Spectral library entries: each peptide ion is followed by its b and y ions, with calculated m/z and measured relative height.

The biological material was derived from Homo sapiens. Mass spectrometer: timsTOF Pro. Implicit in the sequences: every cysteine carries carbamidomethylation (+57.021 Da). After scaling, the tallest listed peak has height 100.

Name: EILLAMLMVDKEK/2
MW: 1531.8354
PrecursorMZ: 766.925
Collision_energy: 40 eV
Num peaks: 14
276.155 78 y2
356.218 62 b3
404.250 88 y3
469.302 43 b4
519.277 66 y4
618.346 100 y5
671.380 63 b6
749.386 53 y6
784.464 50 b7
862.470 59 y7
993.511 35 y8
1064.548 36 y9
1177.632 65 y10
1290.716 55 y11

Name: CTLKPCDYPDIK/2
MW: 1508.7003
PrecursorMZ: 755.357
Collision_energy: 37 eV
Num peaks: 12
260.197 64 y2
262.086 100 b2
375.170 73 b3
375.224 41 y3
472.277 66 y4
635.340 73 y5
750.367 32 y6
875.375 88 b7
910.398 72 y7
1007.450 55 y8
1038.438 45 b8
1363.602 47 b11

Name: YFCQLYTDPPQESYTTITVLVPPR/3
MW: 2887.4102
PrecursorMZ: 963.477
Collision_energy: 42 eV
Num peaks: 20
369.224 26 y3
468.293 100 y4
471.170 16 b3
581.377 22 y5
599.228 24 b4
680.445 35 y6
712.312 27 b5
738.409 25 y13²⁺
781.493 29 y7
875.376 4 b6
894.577 22 y8
899.491 23 y16²⁺
976.423 14 b7
995.625 17 y9
1007.528 45 y18²⁺
1091.450 21 b8
1096.672 22 y10
1259.736 19 y11
1289.646 34 y22²⁺
1475.810 19 y13

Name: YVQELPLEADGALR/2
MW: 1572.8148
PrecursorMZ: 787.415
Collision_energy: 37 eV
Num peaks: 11
391.198 88 b3
416.262 100 y4
520.240 80 b4
531.289 59 y5
602.326 47 y6
633.324 30 b5
731.368 57 y7
941.505 64 y9
1054.589 91 y10
1183.632 28 y11
1311.690 33 y12

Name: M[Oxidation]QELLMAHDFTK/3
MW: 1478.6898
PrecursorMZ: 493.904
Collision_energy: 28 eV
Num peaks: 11
395.229 85 y3
481.742 65 y8²⁺
510.256 7 y4
518.228 80 b4
538.284 88 y9²⁺
631.312 60 b5
647.315 72 y5
718.352 69 y6
833.390 100 b7
849.392 65 y7
962.476 43 y8

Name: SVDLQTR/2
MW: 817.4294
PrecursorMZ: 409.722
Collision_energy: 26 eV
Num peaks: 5
302.135 10 b3
404.225 27 y3
517.309 25 y4
632.336 100 y5
731.405 15 y6